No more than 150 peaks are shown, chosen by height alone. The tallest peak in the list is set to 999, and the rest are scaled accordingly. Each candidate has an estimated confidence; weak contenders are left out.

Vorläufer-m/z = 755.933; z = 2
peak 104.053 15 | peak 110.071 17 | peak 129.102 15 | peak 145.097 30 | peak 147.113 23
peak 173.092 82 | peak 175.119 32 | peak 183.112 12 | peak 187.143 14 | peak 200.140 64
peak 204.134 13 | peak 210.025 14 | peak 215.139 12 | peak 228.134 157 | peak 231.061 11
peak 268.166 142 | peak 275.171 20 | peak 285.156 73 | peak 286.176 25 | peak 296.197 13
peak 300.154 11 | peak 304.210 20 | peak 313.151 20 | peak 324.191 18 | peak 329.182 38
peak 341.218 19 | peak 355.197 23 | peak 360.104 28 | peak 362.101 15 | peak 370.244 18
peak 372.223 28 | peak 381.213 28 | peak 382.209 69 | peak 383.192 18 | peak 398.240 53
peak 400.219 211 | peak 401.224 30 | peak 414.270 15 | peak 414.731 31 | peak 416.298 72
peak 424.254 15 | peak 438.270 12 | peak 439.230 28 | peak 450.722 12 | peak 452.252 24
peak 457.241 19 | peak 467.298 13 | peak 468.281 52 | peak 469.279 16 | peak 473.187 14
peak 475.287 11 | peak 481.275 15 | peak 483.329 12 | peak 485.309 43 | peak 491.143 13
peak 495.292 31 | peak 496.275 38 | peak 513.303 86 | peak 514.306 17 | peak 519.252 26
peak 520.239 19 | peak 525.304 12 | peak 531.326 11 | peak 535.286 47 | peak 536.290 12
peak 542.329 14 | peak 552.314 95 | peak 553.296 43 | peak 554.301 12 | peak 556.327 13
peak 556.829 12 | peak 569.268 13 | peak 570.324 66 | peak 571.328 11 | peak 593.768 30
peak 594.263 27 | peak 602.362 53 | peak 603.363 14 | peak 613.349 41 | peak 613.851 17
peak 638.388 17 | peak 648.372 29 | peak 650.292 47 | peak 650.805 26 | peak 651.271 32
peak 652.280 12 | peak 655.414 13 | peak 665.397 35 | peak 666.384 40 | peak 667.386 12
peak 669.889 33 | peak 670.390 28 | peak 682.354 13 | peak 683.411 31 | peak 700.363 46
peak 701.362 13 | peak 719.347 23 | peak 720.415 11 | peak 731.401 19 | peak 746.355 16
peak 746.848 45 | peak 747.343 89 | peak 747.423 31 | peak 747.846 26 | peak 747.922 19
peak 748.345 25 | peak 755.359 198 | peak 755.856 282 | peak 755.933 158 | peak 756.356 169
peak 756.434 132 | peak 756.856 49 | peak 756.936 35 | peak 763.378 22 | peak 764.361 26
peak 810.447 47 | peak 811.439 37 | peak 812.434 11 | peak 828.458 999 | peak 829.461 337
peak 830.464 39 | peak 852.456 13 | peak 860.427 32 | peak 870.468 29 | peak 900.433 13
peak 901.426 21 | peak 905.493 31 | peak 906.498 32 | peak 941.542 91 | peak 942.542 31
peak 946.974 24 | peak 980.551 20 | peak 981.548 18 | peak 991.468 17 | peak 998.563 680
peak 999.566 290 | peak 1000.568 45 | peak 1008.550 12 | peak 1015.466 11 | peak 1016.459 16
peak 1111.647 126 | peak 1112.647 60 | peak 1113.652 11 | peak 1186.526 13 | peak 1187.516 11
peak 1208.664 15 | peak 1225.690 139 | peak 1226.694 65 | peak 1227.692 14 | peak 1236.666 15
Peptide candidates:
1) ATINIGIPEADRIK (0.99)
Formula: C66H115N19O21 | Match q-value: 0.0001 | Species: Synechocystis sp. | Stretches of unproven order: R12-I13
Peaks accounted for: 129.102 y1-18, 145.097 a2, 147.113 y1, 173.092 b2, 187.143 internal-TI-28, 200.140 internal-IN-28, 215.139 internal-TI, 228.134 internal-IN, 268.166 b3-18, 285.156 internal-NIG, 286.176 b3, 329.182 internal-TIN, 341.218 internal-INI, 372.223 a4, 382.209 b4-18, 383.192 b4-17, 398.240 internal-INIG, 400.219 b4, 401.224 b4 isotope, 414.731 y7(2+), 416.298 y3, 485.309 a5, 495.292 b5-18, 496.275 b5-17, 513.303 b5, 514.306 b5 isotope, 531.326 y4, 542.329 a6, 552.314 b6-18, 553.296 b6-17, 554.301 b6-17 isotope, 556.327 y10(2+), 556.829 y10(2+) isotope, 569.268 internal-PEADR, 570.324 b6, 571.328 b6 isotope, 602.362 y5, 603.363 y5 isotope, 613.349 y11(2+), 613.851 y11(2+) isotope, 655.414 a7, 665.397 b7-18, 666.384 b7-17, 667.386 b7-17 isotope, 669.889 y12(2+), 670.390 y12(2+) isotope, 682.354 internal-PEADRI, 683.411 b7, 720.415 y13(2+), 731.401 y6, 747.423 precursor-17(2+), 747.922 precursor-17(2+) isotope, 755.933 precursor(2+), 756.434 precursor(2+) isotope, 756.936 precursor(2+) 2nd isotope, 810.447 y7-18, 811.439 y7-17, 828.458 y7, 829.461 y7 isotope, 830.464 y7 2nd isotope, 941.542 y8, 942.542 y8 isotope, 998.563 y9, 999.566 y9 isotope, 1000.568 y9 2nd isotope, 1111.647 y10, 1112.647 y10 isotope, 1113.652 y10 2nd isotope, 1208.664 y11-17, 1225.690 y11, 1226.694 y11 isotope, 1227.692 y11 2nd isotope

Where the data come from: Species of origin: Synechocystis sp. PCC 6803 substr. GT-I. The study asks why oscillating transcription under day-night cycles does not translate into oscillating protein levels in cyanobacteria. Synechocystis sp. PCC 6803 was grown in a turbidostat photobioreactor under an artificial sinusoidal day-night light regime and sampled at five diurnal time points in duplicate. The runs are the shotgun proteomics layer of a transcriptome, translatome and proteome comparison. The sample: strain: PCC 6803 substrain GT-I; material: cells; medium: BG-11; setting: turbidostat photobioreactor, artificial day-night light regime, 7% CO2. Proteins were subjected to digestion with trypsin. The mass spectrometer used was Q Exactive HF, with HCD as the fragmentation method.